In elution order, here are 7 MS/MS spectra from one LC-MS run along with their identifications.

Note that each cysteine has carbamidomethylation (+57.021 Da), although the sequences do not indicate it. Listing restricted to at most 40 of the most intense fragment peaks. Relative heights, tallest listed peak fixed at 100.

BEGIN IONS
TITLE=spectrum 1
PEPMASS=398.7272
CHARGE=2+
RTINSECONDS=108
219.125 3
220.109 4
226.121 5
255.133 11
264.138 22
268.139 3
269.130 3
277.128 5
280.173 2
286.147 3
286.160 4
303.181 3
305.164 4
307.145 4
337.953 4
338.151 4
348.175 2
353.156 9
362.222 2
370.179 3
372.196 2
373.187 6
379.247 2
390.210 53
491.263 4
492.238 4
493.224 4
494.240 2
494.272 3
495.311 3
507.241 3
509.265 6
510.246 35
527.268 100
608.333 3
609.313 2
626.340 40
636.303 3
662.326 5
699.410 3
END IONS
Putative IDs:
  GLVHSQR	99%
Modifications: none
Matched intensity: 79%
Interpreted peaks:
303.181  y2 +QR
390.210  y3 +S
527.268  y4 +H
264.138  y4++
626.340  y5 +V
494.272  b5
286.147  y2-NH3
372.196  y3-H2O
373.187  y3-NH3
509.265  y4-H2O
510.246  y4-NH3
255.133  y4-H2O++
608.333  y5-H2O
609.313  y5-NH3
305.164  y5-NH3++
353.156  int HSQ

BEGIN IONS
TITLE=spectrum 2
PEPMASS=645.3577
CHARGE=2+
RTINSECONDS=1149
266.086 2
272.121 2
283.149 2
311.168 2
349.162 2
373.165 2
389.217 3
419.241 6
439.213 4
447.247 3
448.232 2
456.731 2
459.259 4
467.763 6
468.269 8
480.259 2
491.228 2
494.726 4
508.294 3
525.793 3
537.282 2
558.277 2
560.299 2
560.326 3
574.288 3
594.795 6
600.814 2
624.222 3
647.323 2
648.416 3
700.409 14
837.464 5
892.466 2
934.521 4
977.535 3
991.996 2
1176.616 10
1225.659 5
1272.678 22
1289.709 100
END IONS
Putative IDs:
  IGANPHANGGLLR	90%
Modifications: none
Matched intensity: 57%
Interpreted peaks:
700.409  y7
837.464  y8 +H
419.241  y8++
934.521  y9 +P
467.763  y9++
560.299  y11++ +AN
1176.616  y12 +G
1289.709  prec

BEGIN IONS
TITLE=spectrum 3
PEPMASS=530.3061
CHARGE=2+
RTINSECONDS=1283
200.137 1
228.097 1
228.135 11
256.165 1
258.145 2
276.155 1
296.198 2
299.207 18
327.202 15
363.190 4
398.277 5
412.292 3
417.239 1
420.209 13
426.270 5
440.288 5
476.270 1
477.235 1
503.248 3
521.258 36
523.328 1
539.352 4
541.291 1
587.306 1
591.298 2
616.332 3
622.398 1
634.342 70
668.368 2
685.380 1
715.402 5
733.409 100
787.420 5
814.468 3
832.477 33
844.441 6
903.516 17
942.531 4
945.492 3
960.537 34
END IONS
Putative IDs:
  VGAVVLTGSEK	99%
Modifications: none
Matched intensity: 91%
Interpreted peaks:
276.155  y2 +EK
363.190  y3 +S
420.209  y4 +G
521.258  y5 +T
634.342  y6 +L
733.409  y7 +V
832.477  y8 +V
903.516  y9 +A
960.537  y10 +G
228.135  b3 +VGA
327.202  b4 +V
426.270  b5 +V
539.352  b6 +L
258.145  y2-H2O
503.248  y5-H2O
616.332  y6-H2O
715.402  y7-H2O
814.468  y8-H2O
942.531  y10-H2O
622.398  b7-H2O
200.137  a3
299.207  a4
398.277  a5

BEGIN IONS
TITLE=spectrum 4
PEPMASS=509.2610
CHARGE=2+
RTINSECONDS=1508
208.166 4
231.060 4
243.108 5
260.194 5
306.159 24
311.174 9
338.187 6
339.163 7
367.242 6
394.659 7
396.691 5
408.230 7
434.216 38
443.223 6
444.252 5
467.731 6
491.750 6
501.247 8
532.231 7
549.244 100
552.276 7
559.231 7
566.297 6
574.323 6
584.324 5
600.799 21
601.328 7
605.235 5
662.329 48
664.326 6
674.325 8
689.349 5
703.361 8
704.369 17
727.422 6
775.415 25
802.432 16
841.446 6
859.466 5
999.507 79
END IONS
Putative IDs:
  QNLIDGAMR	99%
Modifications: none
Matched intensity: 45%
Interpreted peaks:
306.159  y2 +MR
434.216  y4 +GA
549.244  y5 +D
662.329  y6 +I
775.415  y7 +L
243.108  b2 +QN
339.163  b3-NH3
566.297  b5-H2O

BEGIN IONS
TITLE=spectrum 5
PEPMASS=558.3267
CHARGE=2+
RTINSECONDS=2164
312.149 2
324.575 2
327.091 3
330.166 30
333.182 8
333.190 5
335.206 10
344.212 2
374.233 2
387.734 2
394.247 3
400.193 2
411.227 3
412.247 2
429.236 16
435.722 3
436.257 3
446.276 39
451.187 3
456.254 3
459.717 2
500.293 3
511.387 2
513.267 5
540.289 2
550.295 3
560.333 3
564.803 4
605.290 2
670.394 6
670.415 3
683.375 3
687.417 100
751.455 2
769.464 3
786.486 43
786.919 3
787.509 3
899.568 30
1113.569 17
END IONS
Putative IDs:
  SELVQIIASR	99%
Modifications: none
Matched intensity: 75%
Interpreted peaks:
333.190  y3 +ASR
446.276  y4 +I
687.417  y6 +QI
344.212  y6++
786.486  y7 +V
899.568  y8 +L
330.166  b3 +SEL
429.236  b4 +V
670.394  y6-NH3
335.206  y6-H2O++
769.464  y7-NH3
411.227  b4-H2O

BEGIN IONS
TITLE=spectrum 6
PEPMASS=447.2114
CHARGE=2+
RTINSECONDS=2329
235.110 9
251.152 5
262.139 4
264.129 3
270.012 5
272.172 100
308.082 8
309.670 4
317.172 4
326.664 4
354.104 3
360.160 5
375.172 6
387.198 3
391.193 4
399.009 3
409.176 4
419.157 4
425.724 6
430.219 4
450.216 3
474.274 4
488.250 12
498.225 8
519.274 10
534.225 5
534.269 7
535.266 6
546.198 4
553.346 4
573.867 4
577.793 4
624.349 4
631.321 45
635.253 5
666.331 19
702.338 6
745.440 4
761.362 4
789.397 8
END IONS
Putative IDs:
  DFPFDPR	98%
Modifications: none
Matched intensity: 49%
Interpreted peaks:
272.172  y2 +PR
387.198  y3 +D
534.269  y4 +F
631.321  y5 +P
360.160  b3 +DFP
761.362  y6-NH3
235.110  a2

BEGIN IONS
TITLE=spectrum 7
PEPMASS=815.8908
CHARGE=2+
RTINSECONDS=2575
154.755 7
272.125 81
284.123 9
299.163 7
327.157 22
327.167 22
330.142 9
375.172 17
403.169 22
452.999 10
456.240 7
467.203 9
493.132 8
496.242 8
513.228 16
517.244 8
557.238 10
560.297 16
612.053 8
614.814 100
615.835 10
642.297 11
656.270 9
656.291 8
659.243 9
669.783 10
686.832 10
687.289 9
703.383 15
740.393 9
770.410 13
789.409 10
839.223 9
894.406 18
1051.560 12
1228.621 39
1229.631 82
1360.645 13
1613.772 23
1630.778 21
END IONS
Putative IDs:
  VDGMPGEIEELWQK	90%
Modifications: none
Matched intensity: 43%
Interpreted peaks:
703.383  y5
1228.621  y10
614.814  y10++
272.125  b3 +VDG
403.169  b4 +M
557.238  b6 +PG
375.172  a4
1630.778  prec
284.123  int PGE

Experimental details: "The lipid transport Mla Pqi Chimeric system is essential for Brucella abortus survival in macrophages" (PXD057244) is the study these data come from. The origin of the sample is Brucella abortus. Conditions of this sample: material: cell lysate; extract: Strep-tag affinity pull-down of MpcA (MagStrep XT beads). Protein digestion was performed with trypsin. Mass spectrometer: timsTOF Pro.